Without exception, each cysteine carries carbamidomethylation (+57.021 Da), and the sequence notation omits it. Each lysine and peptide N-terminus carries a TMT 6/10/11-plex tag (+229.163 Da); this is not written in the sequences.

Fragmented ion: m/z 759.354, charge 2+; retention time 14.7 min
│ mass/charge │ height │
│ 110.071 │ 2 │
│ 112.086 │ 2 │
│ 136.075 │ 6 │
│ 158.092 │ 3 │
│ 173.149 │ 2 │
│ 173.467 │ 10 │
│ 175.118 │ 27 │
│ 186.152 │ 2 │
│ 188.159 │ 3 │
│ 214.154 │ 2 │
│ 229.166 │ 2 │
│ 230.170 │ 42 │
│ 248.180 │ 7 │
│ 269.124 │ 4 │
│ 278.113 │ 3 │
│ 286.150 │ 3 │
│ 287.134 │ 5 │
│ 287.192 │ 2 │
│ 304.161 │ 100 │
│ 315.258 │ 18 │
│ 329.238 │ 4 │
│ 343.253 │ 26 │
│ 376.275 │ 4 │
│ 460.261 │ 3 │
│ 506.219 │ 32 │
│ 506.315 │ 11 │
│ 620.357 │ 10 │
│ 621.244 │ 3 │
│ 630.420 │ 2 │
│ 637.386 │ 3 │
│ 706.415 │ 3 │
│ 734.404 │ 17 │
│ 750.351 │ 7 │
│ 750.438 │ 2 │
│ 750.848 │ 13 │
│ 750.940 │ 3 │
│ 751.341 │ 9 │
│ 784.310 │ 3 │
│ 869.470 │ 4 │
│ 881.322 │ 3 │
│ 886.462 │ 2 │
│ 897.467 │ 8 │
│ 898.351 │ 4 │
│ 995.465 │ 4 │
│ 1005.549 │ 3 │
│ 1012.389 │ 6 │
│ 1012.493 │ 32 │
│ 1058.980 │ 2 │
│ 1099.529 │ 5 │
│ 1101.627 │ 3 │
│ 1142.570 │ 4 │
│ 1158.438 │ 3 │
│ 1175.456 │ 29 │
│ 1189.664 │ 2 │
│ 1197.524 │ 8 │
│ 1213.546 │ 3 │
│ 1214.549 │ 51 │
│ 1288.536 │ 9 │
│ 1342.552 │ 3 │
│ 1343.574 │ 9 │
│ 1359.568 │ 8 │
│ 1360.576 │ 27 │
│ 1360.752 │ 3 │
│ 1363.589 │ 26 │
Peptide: IYNNYDSDER
Match confidence: 0.99
Modified residues: only the fixed ones; Chemical formula: C62[13C]4H97N16[15N]O24; Monoisotopic mass: 1516.6997 Da; Explained intensity: 75%; Bonds covered: 9 of 9
Peak assignments:
304.161 y2
1214.549 b8
230.170 whole tag
1012.493 b6
506.219 y4
1175.456 y9
175.118 y1
343.253 b1
315.258 a1
734.404 b4
750.848 precursor-NH3^2
506.315 b2
620.357 b3
1343.574 b9
897.467 b5
1197.524 b8-NH3
750.351 precursor-H2O^2
136.075 imm(Y)
1012.389 y8
287.134 y2-NH3
1099.529 b7
869.470 a5
898.351 y7
995.465 b6-NH3
784.310 y6
158.092 y1-NH3
881.322 y7-NH3
286.150 y2-H2O
1158.438 y9-NH3
278.113 internal YN
621.244 y5
112.086 imm(R-NH3)

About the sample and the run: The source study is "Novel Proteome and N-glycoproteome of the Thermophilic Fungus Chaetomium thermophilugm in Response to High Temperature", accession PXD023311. Organism: Thermochaetoides thermophila. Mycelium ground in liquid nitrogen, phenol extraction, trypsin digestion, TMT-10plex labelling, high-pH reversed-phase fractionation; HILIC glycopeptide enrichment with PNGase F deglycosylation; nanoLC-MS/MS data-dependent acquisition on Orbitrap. Sample details: strain: CGMCC 3.17990; material: mycelium; medium: CCM medium; time: 3 days growth; temperature: 30, 50 and 55 °C mixed in one TMT set; fraction: 1. Proteins were digested with trypsin. Measured on Q Exactive Plus (HCD).